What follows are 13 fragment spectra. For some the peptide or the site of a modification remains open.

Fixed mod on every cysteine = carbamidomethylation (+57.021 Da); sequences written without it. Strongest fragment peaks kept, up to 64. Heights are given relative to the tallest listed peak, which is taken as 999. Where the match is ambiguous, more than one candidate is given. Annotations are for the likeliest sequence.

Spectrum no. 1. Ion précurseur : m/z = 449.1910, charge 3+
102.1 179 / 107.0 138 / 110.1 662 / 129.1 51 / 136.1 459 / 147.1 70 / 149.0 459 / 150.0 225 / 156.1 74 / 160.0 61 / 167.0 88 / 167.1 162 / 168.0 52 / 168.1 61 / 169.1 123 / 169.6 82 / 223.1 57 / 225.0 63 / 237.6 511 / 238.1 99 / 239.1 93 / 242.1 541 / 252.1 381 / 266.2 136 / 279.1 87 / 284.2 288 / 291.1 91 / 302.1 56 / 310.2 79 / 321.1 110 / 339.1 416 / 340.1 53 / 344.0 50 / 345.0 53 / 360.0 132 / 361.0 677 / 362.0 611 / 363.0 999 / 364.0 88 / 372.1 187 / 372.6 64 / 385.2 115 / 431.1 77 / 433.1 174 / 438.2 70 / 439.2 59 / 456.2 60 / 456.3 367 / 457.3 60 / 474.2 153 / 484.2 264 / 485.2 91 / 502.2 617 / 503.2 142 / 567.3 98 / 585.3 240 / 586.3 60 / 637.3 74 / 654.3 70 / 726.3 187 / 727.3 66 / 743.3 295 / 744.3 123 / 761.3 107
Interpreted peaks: 502.2 (y3 +CS(ph)R), 302.1 (y4²⁺ +T), 761.3 (y6 +AS), 284.2 (b2 +WP), 484.2 (b4 +SL), 585.3 (b5 +T), 743.3 (b7 +AS), 266.2 (b2-H2O), 567.3 (b5-H2O), 372.1 (b7²⁺ or y6-H2O²⁺), 485.2 (b4 M+1), 503.2 (y3 M+1), 744.3 (b7 M+1)
First choice: WPSLTASTCS(ph)R 0.90

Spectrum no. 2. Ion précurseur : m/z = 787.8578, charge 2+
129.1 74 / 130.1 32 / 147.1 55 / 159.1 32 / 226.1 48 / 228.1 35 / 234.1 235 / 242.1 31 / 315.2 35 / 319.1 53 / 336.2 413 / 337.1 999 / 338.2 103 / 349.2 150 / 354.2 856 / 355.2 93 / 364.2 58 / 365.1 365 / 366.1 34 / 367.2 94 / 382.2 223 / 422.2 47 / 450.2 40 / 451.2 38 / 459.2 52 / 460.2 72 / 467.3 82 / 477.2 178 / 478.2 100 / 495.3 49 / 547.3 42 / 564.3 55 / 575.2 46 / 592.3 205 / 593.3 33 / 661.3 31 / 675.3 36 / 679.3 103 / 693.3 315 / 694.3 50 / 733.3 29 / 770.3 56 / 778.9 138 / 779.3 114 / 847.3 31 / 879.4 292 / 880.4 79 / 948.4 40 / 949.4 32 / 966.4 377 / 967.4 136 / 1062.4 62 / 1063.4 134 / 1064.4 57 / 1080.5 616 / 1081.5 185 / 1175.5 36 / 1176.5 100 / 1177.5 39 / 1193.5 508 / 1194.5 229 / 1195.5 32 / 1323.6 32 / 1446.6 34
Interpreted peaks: 147.1 (y1 +K), 234.1 (y2 +S), 365.1 (y6²⁺), 1080.5 (y9 +QSH), 1193.5 (y10 +L), 382.2 (b3 +(ac)-S(ph)TA), 495.3 (b4 +L), 129.1 (y1-H2O), 1062.4 (y9-H2O), 1063.4 (y9-NH3), 1175.5 (y10-H2O), 1176.5 (y10-NH3), 364.2 (b3-H2O), 477.2 (b4-H2O), 693.3 (b6-NH3), 966.4 (b8-H2O), 1323.6 (b11-H2O), 354.2 (a3), 467.3 (a4), 778.9 (precursor-H2O²⁺), 694.3 (b6-NH3 M+1), 1064.4 (y9-NH3 M+1), 1081.5 (y9 M+1), 1177.5 (y10-NH3 M+1), 1194.5 (y10 M+1)
First choice: (ac)-S(ph)TALQSHHRSNSK 0.98

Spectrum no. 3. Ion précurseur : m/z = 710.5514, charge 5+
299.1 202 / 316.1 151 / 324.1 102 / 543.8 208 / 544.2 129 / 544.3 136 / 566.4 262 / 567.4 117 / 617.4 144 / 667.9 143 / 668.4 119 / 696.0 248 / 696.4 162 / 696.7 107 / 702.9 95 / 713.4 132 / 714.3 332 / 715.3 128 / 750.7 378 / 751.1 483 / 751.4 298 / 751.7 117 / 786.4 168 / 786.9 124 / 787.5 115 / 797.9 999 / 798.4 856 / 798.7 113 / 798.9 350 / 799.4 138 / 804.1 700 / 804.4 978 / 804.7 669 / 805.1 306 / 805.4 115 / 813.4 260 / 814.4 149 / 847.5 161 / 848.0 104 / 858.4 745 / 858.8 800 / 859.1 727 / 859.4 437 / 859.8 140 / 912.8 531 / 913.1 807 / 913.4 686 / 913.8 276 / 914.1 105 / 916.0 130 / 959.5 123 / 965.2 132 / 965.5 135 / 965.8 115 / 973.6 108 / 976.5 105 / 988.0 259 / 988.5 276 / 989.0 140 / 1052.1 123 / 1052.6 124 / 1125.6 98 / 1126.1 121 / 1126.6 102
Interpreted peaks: no assignments
First choice: none found

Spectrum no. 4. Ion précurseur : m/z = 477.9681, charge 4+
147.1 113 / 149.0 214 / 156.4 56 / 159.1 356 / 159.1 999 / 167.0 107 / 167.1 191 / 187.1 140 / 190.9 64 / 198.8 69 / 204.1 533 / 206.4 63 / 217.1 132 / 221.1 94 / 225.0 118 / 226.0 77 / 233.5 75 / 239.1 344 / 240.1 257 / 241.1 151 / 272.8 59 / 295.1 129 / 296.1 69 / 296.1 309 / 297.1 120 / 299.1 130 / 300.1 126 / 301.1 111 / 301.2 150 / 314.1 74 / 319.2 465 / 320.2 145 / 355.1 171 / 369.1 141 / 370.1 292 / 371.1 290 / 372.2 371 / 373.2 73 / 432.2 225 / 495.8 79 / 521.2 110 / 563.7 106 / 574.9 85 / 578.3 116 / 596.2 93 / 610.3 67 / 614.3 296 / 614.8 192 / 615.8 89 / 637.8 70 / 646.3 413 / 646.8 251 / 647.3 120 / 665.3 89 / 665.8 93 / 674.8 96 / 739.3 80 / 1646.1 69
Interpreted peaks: no assignments
First choice: no reliable match

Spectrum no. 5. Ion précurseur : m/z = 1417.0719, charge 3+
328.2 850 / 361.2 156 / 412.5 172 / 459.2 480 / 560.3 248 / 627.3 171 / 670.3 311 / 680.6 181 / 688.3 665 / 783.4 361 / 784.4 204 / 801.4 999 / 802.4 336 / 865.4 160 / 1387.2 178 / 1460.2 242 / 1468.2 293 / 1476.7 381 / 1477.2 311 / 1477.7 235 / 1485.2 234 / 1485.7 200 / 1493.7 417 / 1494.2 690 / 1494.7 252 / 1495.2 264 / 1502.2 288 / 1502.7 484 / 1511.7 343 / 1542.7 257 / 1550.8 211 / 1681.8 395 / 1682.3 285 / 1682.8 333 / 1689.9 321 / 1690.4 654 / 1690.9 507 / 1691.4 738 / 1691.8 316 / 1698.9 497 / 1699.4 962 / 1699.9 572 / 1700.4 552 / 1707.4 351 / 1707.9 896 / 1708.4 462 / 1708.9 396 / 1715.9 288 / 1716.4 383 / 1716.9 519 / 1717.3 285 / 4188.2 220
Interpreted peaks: no assignments
First choice: no peptide assigned

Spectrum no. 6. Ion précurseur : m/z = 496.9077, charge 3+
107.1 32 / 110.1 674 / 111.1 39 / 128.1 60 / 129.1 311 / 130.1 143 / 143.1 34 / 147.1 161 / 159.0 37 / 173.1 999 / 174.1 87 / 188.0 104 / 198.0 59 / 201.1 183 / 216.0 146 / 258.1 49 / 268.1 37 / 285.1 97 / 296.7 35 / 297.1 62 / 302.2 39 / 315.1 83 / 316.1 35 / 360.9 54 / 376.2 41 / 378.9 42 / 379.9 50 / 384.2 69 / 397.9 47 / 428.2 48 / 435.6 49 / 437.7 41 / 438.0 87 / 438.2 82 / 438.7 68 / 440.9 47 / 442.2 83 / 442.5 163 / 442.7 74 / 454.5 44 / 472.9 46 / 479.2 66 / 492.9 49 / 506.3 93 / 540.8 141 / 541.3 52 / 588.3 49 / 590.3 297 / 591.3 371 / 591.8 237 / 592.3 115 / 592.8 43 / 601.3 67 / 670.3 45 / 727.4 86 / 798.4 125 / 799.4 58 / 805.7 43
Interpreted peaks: 147.1 (y1 +K), 591.3 (y5), 360.9 (y6²⁺ +E), 129.1 (y1-H2O), 201.1 (y2-NH3), 506.3 (y9-H3PO4²⁺), 670.3 (b6-H3PO4), 110.1 (Imm-H)
First choice: KLHT(ph)AHEPFEAK via the M+1 peak 0.99

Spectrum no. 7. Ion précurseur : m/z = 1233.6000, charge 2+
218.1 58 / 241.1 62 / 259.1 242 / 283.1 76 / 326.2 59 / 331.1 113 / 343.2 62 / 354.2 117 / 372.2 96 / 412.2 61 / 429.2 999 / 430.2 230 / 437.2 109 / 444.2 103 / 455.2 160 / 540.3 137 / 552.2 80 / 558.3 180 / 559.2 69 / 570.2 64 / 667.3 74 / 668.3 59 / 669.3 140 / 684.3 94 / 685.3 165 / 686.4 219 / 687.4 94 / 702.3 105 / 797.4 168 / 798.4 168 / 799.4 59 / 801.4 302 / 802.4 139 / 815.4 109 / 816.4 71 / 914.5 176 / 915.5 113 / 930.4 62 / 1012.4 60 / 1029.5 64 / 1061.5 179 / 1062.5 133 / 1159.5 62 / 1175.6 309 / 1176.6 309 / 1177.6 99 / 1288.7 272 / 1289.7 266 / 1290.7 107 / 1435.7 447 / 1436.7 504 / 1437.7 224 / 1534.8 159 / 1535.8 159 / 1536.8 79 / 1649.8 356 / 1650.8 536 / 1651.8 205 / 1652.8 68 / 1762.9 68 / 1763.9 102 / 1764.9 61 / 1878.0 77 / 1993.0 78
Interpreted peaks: no assignments
First choice: none found

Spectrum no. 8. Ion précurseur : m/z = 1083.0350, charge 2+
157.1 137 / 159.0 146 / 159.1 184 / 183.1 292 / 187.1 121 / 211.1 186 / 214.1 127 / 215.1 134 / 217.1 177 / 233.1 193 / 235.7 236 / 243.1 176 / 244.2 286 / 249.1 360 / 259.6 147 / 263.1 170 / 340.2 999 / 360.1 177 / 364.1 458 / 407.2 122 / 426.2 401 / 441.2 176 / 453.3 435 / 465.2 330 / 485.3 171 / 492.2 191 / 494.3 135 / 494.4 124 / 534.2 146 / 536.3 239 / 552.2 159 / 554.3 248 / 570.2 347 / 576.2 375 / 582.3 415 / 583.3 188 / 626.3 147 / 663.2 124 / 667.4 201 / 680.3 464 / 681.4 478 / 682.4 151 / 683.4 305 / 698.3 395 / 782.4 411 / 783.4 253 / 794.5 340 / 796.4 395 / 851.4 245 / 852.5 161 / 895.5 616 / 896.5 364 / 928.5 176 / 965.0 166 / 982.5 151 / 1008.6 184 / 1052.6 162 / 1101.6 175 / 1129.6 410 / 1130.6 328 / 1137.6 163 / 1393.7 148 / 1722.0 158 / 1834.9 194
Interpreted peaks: 683.4 (y5), 796.4 (y6 +I), 582.3 (b4), 681.4 (b5 +V), 782.4 (b6 +T), 895.5 (b7 +L), 157.1 (y1-H2O), 536.3 (y4-H2O), 1008.6 (y9-H3PO4), 663.2 (b5-H2O), 1137.6 (b9-H2O), 426.2 (a3), 554.3 (y4 or a4), 583.3 (b4 M+1), 682.4 (b5 M+1), 783.4 (b6 M+1), 896.5 (b7 M+1)
First choice: Y(ph)LPQVTLYPGRIES(ph)VIR via the M+1 peak 0.95

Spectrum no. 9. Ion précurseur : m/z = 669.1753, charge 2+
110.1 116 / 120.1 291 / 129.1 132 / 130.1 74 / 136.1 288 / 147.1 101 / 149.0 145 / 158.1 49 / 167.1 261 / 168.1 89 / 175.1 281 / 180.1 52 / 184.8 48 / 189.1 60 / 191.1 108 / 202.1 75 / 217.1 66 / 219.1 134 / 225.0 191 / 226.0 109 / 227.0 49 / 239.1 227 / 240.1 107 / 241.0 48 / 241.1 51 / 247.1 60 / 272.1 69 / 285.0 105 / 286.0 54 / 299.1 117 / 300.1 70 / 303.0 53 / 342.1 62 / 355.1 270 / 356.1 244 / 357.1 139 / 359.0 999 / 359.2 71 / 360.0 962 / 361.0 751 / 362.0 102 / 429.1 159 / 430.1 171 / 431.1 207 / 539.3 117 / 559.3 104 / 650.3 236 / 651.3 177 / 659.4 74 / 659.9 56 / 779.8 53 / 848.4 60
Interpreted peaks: no assignments
First choice: none found

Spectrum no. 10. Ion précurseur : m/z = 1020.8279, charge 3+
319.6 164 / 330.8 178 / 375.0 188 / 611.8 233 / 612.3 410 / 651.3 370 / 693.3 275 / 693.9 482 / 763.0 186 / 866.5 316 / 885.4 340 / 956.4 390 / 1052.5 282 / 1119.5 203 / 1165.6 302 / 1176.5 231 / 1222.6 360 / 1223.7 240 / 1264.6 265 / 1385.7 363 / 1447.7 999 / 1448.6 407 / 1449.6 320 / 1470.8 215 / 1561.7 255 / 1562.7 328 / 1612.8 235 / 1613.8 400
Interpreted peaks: no assignments
First choice: not identified

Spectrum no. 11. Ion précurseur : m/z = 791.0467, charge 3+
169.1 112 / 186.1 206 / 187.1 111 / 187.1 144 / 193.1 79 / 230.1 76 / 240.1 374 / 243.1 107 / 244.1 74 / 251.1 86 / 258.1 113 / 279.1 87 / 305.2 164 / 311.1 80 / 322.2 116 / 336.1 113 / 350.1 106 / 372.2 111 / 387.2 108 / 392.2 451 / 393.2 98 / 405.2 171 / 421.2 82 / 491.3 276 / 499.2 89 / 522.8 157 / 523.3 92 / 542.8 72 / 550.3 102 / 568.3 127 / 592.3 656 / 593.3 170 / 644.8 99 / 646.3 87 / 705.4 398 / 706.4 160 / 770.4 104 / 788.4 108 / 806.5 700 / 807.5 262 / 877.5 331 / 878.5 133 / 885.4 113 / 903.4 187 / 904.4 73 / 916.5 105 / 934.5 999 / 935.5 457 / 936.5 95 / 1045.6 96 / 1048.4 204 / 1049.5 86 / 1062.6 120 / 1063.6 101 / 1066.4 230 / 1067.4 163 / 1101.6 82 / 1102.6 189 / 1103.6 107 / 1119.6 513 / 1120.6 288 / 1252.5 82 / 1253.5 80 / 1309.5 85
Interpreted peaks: no assignments
First choice: unknown

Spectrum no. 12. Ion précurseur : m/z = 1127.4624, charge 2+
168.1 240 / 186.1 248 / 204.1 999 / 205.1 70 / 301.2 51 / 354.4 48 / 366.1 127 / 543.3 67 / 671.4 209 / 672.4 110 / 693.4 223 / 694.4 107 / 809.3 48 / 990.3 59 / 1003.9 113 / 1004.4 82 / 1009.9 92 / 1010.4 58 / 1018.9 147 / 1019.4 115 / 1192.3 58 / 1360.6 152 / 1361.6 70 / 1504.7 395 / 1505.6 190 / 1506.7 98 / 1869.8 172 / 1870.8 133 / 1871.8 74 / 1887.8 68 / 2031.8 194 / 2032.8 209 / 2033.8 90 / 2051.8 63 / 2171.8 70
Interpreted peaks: no assignments
First choice: no confident match

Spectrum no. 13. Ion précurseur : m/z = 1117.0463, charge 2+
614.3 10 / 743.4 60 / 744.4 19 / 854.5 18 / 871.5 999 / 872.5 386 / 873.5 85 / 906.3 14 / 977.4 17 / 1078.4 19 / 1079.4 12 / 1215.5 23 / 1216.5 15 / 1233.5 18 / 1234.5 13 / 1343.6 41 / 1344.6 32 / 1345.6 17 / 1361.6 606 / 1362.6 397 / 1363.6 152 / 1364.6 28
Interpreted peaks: no assignments
First choice: no confident match

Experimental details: Taxonomy: Homo sapiens. The data come from Q Exactive. The fragment scans are low resolution (about ±0.5 m/z).